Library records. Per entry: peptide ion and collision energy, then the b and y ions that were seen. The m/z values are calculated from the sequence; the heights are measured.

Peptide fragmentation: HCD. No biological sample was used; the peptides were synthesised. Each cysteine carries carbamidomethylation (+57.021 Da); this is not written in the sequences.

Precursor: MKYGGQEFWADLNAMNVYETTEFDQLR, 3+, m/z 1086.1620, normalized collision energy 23
175.119   9 = y1
260.143   7 = b2
288.203   7 = y2
416.262   15 = y3
423.206   3 = b3
480.228   2 = b4
505.251   1 = y8++
531.289   15 = y4
537.249   1 = b5
651.304   4 = y10++
657.285   4 = b11++
665.308   5 = b6
678.357   30 = y5
700.838   1 = y11++
713.827   3 = b12++
757.860   1 = y12++
770.848   6 = b13++
794.350   8 = b7
806.367   22 = b14++
807.400   22 = y6
823.380   2 = y13++
858.898   1 = y14++
871.887   6 = b15++
908.447   34 = y7
915.920   2 = y15++
928.908   20 = b16++
941.419   14 = b8
972.462   1 = y16++
978.443   45 = b17++
1009.495   55 = y8
1029.975   1 = y17++
1059.974   4 = b18++
1065.494   2 = y18++
1124.495   4 = b19++
1127.498   13 = b9
1138.537   56 = y9
1158.534   2 = y19++
1175.019   1 = b20++
1198.535   11 = b10
1225.543   1 = b21++
1290.064   1 = b22++
1296.589   1 = y21++
1301.601   100 = y10
1313.562   8 = b11
1363.599   1 = b23++
1400.669   17 = y11
1426.646   7 = b12
1514.712   22 = y12
1540.689   4 = b13
1541.683   4 = b26++
1611.726   5 = b14
1645.753   7 = y13
1716.790   3 = y14
1742.766   4 = b15
1830.833   2 = y15
1856.809   1 = b16
1955.878   2 = b17

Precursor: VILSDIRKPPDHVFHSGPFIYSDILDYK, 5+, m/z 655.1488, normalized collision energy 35
147.113   57 = y1
213.160   78 = b2
310.176   100 = y2
326.244   8 = b3
425.203   49 = y3
508.750   5 = y8++
538.287   63 = y4
614.672   5 = b16+++
617.861   13 = b11++
633.679   29 = b17+++
651.371   33 = y5
666.030   20 = b18+++
715.053   31 = b19+++
735.925   10 = b13++
766.398   47 = y6
809.459   11 = b14++
853.430   84 = y7
877.989   14 = b15++
950.015   19 = b17++
1016.494   44 = y8

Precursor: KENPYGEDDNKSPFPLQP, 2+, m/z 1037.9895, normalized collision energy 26
244.129   6 = y2
372.188   10 = b3
454.266   27 = y4
632.304   5 = b5
689.325   5 = b6
698.387   9 = y6
818.368   6 = b7
852.399   5 = y15++
909.421   9 = y16++
916.429   17 = b16++
933.395   8 = b8
980.458   100 = b17++
1048.422   12 = b9

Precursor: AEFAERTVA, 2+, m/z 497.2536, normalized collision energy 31
189.123   2 = y2
201.087   50 = b2
290.171   1 = y3
323.680   1 = y6++
348.155   8 = b3
397.214   4 = y7++
403.196   1 = b7++
419.193   1 = b4
446.272   9 = y4
548.235   1 = b5
575.315   31 = y5
646.352   63 = y6
793.420   100 = y7
805.384   10 = b7
904.452   5 = b8
922.463   3 = y8

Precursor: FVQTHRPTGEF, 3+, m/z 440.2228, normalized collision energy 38
166.086   100 = y1
247.144   16 = b2
375.203   5 = b3
385.209   2 = b6++
422.209   6 = y7++
472.733   3 = y8++
476.250   1 = b4
484.259   1 = b8++
512.770   2 = b9++
536.762   1 = y9++
550.251   4 = y5
577.291   2 = b10++
586.296   1 = y10++
706.352   7 = y6
769.410   3 = b6
843.411   9 = y7
944.458   8 = y8
1024.532   1 = b9
1072.517   1 = y9

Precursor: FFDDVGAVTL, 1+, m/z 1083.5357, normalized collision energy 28
233.150   14 = y2
295.144   18 = b2
332.218   2 = y3
410.171   26 = b3
460.277   3 = y5
525.198   77 = b4
559.345   4 = y6
624.266   34 = b5
681.288   21 = b6
752.325   100 = b7
789.399   3 = y8
851.393   40 = b8
952.441   15 = b9

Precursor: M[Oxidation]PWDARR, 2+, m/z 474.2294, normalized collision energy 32
175.119   100 = y1
352.185   13 = y5++
400.712   55 = y6++
402.257   26 = y3
517.284   14 = y4
703.363   11 = y5

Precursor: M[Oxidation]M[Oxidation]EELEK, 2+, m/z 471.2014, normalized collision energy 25
147.113   100 = y1
276.155   23 = y2
295.078   28 = b2
397.684   29 = y6++
518.282   52 = y4
553.163   17 = b4
647.325   72 = y5
794.360   21 = y6
795.290   25 = b6